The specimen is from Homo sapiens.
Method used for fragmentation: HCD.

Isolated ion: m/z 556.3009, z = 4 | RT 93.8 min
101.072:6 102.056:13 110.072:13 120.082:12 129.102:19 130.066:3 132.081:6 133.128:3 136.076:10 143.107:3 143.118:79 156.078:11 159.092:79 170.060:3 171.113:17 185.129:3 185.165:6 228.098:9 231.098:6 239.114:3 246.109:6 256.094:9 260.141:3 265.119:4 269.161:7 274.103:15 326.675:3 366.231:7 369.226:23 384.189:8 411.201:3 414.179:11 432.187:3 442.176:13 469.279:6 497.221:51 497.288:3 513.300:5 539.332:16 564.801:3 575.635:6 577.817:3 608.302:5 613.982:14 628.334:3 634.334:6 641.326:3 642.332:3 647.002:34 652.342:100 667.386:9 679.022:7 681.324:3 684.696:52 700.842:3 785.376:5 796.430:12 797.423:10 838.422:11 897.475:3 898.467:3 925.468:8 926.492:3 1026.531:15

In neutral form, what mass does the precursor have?
2221.174 Da, calculated as (m/z − 1.00728) × 4.

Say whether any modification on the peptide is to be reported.
Negative.

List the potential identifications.
GLLVDRPSETKTEEQGIPRP [99%]

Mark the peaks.
* 143.118 = a2
* 684.696 = y18(3+)
* 647.002 = y17(3+)
* 369.226 = y3
* 171.113 = b2
* 539.332 = y5
* 1026.531 = y9
* 613.982 = y16(3+)
* 102.056 = immonium E
* 796.430 = y7
* 667.386 = y6
* 925.468 = y8
* 101.072 = immonium Q
* 575.635 = y15(3+)
* 577.817 = y10(2+)
* 628.334 = y11(2+)

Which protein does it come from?
Apoptotic chromatin condensation inducer in the nucleus (ACIN1, Q9UKV3), residues 1097 to 1116.